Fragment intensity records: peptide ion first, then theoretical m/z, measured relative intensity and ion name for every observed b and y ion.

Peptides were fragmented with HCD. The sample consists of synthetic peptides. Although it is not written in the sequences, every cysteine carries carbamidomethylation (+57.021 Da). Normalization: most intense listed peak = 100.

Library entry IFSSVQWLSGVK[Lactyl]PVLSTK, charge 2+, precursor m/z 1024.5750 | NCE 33
Mz 147.11 abundance 10.5 label y1
Mz 248.16 abundance 5.2 label y2
Mz 261.16 abundance 21.2 label b2
Mz 335.19 abundance 15.6 label y3
Mz 448.28 abundance 21.1 label y4
Mz 644.40 abundance 100.0 label y6
Mz 844.51 abundance 24.1 label y7
Mz 848.43 abundance 8.1 label b7
Mz 1000.60 abundance 23.3 label y9
Mz 1087.64 abundance 52.4 label y10
Mz 1200.72 abundance 31.3 label y11
Mz 1386.80 abundance 24.1 label y12
Mz 1514.86 abundance 13.0 label y13

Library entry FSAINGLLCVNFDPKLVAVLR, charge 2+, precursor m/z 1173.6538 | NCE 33
Mz 175.12 abundance 6.0 label y1
Mz 235.11 abundance 2.0 label b2
Mz 288.20 abundance 2.0 label y2
Mz 306.14 abundance 7.0 label b3
Mz 387.27 abundance 2.0 label y3
Mz 458.31 abundance 10.0 label y4
Mz 557.38 abundance 7.0 label y5
Mz 590.29 abundance 3.0 label b6
Mz 670.46 abundance 4.0 label y6
Mz 703.38 abundance 4.0 label b7
Mz 765.93 abundance 2.0 label y13++
Mz 822.47 abundance 4.0 label y14++
Mz 879.01 abundance 2.0 label y15++
Mz 895.61 abundance 100.0 label y8
Mz 907.52 abundance 3.0 label y16++
Mz 964.54 abundance 3.0 label y17++
Mz 1010.64 abundance 10.0 label y9
Mz 1157.70 abundance 8.0 label y10
Mz 1271.75 abundance 24.0 label y11
Mz 1370.82 abundance 16.0 label y12
Mz 1530.85 abundance 30.0 label y13
Mz 1643.93 abundance 16.0 label y14
Mz 1814.04 abundance 5.0 label y16
Mz 1928.08 abundance 6.0 label y17

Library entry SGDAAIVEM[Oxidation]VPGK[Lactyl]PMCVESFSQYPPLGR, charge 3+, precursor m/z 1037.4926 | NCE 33
Mz 175.12 abundance 29.6 label y1
Mz 232.14 abundance 7.8 label y2
Mz 331.12 abundance 10.0 label b4
Mz 442.28 abundance 16.7 label y4
Mz 539.33 abundance 100.0 label y5
Mz 702.39 abundance 66.9 label y6
Mz 1379.70 abundance 23.5 label y12

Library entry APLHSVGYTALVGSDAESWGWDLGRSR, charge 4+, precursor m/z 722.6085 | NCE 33
Mz 169.10 abundance 1.0 label b2
Mz 175.12 abundance 5.0 label y1
Mz 262.15 abundance 2.0 label y2
Mz 294.68 abundance 4.0 label y5++
Mz 413.22 abundance 1.0 label b8++
Mz 463.74 abundance 7.0 label b9++
Mz 473.75 abundance 2.0 label y8++
Mz 475.27 abundance 2.0 label y4
Mz 499.26 abundance 8.0 label b10++
Mz 506.27 abundance 3.0 label b5
Mz 555.80 abundance 1.0 label b11++
Mz 566.79 abundance 4.0 label y9++
Mz 588.36 abundance 21.0 label y5
Mz 605.34 abundance 4.0 label b6
Mz 610.30 abundance 14.0 label y10++
Mz 662.36 abundance 4.0 label b7
Mz 674.82 abundance 6.0 label y11++
Mz 703.38 abundance 2.0 label y6
Mz 710.34 abundance 33.0 label y12++
Mz 767.86 abundance 10.0 label y13++
Mz 811.37 abundance 17.0 label y14++
Mz 825.43 abundance 7.0 label b8
Mz 839.88 abundance 100.0 label y15++
Mz 889.42 abundance 45.0 label y16++
Mz 926.47 abundance 8.0 label b9
Mz 945.96 abundance 12.0 label y17++
Mz 981.48 abundance 7.0 label y18++
Mz 997.51 abundance 22.0 label b10
Mz 1110.59 abundance 11.0 label b11

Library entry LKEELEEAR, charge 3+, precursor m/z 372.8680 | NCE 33
Mz 175.12 abundance 65.9 label y1
Mz 242.19 abundance 13.3 label b2
Mz 246.16 abundance 100.0 label y2
Mz 250.64 abundance 3.3 label b4++
Mz 371.23 abundance 13.1 label b3
Mz 375.20 abundance 83.9 label y3
Mz 500.27 abundance 18.1 label b4
Mz 502.26 abundance 3.6 label y8++
Mz 504.24 abundance 58.5 label y4
Mz 613.36 abundance 3.1 label b5
Mz 617.33 abundance 11.7 label y5
Mz 746.37 abundance 12.4 label y6
Mz 875.41 abundance 14.6 label y7

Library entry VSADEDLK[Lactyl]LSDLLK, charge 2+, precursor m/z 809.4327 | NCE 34
Mz 147.11 abundance 38.8 label y1
Mz 187.11 abundance 43.1 label b2
Mz 258.14 abundance 7.6 label b3
Mz 260.20 abundance 29.0 label y2
Mz 373.17 abundance 12.8 label b4
Mz 373.28 abundance 19.3 label y3
Mz 488.31 abundance 21.3 label y4
Mz 502.21 abundance 6.4 label b5
Mz 575.34 abundance 78.1 label y5
Mz 617.24 abundance 9.6 label b6
Mz 688.42 abundance 100.0 label y6
Mz 888.54 abundance 94.8 label y7
Mz 1001.62 abundance 53.9 label y8
Mz 1116.65 abundance 58.5 label y9
Mz 1245.69 abundance 36.9 label y10
Mz 1360.72 abundance 45.9 label y11
Mz 1431.76 abundance 25.3 label y12
Mz 1518.79 abundance 26.9 label y13

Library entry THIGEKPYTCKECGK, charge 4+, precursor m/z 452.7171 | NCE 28
Mz 147.11 abundance 6.7 label y1
Mz 204.13 abundance 6.7 label y2
Mz 239.11 abundance 80.0 label b2
Mz 352.20 abundance 26.7 label b3
Mz 364.16 abundance 17.8 label y3
Mz 381.50 abundance 64.5 label y9+++
Mz 382.21 abundance 4.4 label b7++
Mz 391.17 abundance 11.1 label y6++
Mz 409.22 abundance 6.7 label b4
Mz 424.20 abundance 4.4 label y10+++
Mz 441.69 abundance 11.1 label y7++
Mz 463.74 abundance 4.4 label b8++
Mz 482.23 abundance 2.2 label b12+++
Mz 486.22 abundance 42.2 label y12+++
Mz 493.21 abundance 17.8 label y4
Mz 514.26 abundance 2.2 label b9++
Mz 523.23 abundance 22.2 label y8++
Mz 523.92 abundance 100.0 label y13+++
Mz 538.26 abundance 26.7 label b5
Mz 554.59 abundance 4.4 label b14+++
Mz 569.60 abundance 20.0 label y14+++
Mz 571.75 abundance 100.0 label y9++
Mz 621.30 abundance 8.9 label y5
Mz 635.80 abundance 11.1 label y10++
Mz 666.36 abundance 8.9 label b6
Mz 700.32 abundance 2.2 label y11++
Mz 728.83 abundance 28.9 label y12++
Mz 781.33 abundance 6.7 label y6
Mz 882.38 abundance 8.9 label y7

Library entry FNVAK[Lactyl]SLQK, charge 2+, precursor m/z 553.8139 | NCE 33
Mz 147.11 abundance 15.5 label y1
Mz 262.12 abundance 100.0 label b2
Mz 275.17 abundance 11.9 label y2
Mz 338.21 abundance 1.2 label y5++
Mz 360.19 abundance 1.3 label b6++
Mz 361.19 abundance 12.9 label b3
Mz 373.72 abundance 1.7 label y6++
Mz 388.26 abundance 10.4 label y3
Mz 423.26 abundance 1.6 label y7++
Mz 432.22 abundance 2.2 label b4
Mz 475.29 abundance 32.7 label y4
Mz 632.34 abundance 0.9 label b5
Mz 675.40 abundance 47.8 label y5
Mz 719.37 abundance 1.0 label b6
Mz 746.44 abundance 91.5 label y6
Mz 845.51 abundance 61.9 label y7
Mz 959.55 abundance 19.4 label y8

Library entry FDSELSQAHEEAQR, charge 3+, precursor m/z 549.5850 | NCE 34
Mz 175.12 abundance 87.4 label y1
Mz 263.10 abundance 67.7 label b2
Mz 303.18 abundance 12.3 label y2
Mz 350.13 abundance 9.6 label b3
Mz 374.21 abundance 26.3 label y3
Mz 385.18 abundance 35.3 label y6++
Mz 420.70 abundance 16.5 label y7++
Mz 479.18 abundance 2.7 label b4
Mz 484.73 abundance 8.3 label y8++
Mz 503.26 abundance 35.4 label y4
Mz 508.23 abundance 8.4 label b9++
Mz 528.25 abundance 85.3 label y9++
Mz 584.79 abundance 57.5 label y10++
Mz 632.30 abundance 75.4 label y5
Mz 649.31 abundance 17.2 label y11++
Mz 692.83 abundance 51.2 label y12++
Mz 750.34 abundance 30.9 label y13++
Mz 769.36 abundance 100.0 label y6
Mz 840.40 abundance 98.3 label y7
Mz 968.45 abundance 33.2 label y8
Mz 1055.49 abundance 76.0 label y9
Mz 1168.57 abundance 18.7 label y10